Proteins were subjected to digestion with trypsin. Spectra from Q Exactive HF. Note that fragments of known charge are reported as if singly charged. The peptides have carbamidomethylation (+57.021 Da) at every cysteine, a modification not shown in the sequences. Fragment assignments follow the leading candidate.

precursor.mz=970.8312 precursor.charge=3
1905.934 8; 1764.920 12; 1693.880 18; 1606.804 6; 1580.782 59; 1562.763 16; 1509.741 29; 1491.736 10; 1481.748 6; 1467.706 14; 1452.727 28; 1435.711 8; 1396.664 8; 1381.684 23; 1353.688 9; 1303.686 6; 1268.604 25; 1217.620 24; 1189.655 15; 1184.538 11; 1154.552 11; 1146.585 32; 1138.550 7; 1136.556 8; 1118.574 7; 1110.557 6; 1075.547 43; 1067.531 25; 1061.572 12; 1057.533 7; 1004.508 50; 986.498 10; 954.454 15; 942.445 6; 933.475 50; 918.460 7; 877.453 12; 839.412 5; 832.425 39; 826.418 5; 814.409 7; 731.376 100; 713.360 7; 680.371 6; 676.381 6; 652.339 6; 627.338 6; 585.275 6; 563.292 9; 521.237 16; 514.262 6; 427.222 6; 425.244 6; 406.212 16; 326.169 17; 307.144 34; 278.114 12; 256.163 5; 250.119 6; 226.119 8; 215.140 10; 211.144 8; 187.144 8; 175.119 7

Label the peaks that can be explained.
int(PL): 211.14
int(PQ): 226.12
a2: 250.12
b2: 278.11
y2: 307.14
int(PLD): 326.17
y3: 406.21
int(TPLD): 427.22
y4: 521.24
int(PQSHI): 563.29
int(PLDVC): 585.28
int(PQSHII): 676.38
y6-H2O: 713.36
y6: 731.38
y7-H2O: 814.41
y7: 832.43
y8: 933.48
b8: 954.45
y9-H2O: 986.50
y9: 1004.51
y10-H2O: 1057.53
b9: 1067.53
y10: 1075.55
b10-H2O: 1136.56
y11: 1146.59
b10: 1154.55
y12: 1217.62
b12: 1268.60
a13: 1353.69
b13: 1381.68
b14-NH3: 1435.71
b14: 1452.73
a15: 1481.75
b15-H2O: 1491.74
b15: 1509.74
b16-H2O: 1562.76
b16: 1580.78
b17: 1693.88
b18: 1764.92

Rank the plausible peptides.
1) NYNPQSHIISGGLAGALAAAATTPLDVCK (99%)

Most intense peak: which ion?
m/z 731.376 is y6: the last 6 residues (PLDVCK), charge 1+.